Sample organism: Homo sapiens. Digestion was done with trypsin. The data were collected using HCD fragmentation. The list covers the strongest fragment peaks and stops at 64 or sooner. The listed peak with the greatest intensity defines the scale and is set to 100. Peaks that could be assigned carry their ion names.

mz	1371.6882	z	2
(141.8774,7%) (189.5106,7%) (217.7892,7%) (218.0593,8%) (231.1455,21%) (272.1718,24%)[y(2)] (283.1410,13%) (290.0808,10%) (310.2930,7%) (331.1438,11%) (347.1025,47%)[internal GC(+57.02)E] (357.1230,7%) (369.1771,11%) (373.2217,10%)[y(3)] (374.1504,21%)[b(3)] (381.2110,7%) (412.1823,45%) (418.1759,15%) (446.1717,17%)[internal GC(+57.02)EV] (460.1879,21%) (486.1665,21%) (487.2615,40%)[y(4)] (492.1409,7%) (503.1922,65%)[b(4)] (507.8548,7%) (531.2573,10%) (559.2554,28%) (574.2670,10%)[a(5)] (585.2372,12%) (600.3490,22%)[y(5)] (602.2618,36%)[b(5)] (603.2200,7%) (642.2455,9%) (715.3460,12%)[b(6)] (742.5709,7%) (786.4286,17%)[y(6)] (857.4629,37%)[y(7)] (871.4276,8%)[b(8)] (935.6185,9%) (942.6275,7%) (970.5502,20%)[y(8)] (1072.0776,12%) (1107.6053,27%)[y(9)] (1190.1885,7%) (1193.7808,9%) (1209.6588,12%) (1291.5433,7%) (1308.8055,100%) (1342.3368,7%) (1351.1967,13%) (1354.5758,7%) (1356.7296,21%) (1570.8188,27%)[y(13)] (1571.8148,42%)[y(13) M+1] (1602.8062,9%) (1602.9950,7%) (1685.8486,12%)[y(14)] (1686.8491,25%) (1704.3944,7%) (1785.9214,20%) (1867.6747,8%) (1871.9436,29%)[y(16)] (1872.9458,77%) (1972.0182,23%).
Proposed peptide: (+43.01)-LGC(+57.02)EVLGVSVDSQFTHLAWINTPR
Reliability: very high
Other contenders: none
PTMs: carbamylation on the N-terminus and carbamidomethylation on C3; Chemical formula: C121H188N34O37S; Theoretical neutral mass: 2741.3595 Da; Explained intensity: 43%; Bonds covered: 15 of 23; Protein's organism: Homo sapiens; Neutral mass: 2741.362 Da; Residues whose order the peaks leave open: L1-C3, G7-V8, S9-V10, S12-T15, P23-R24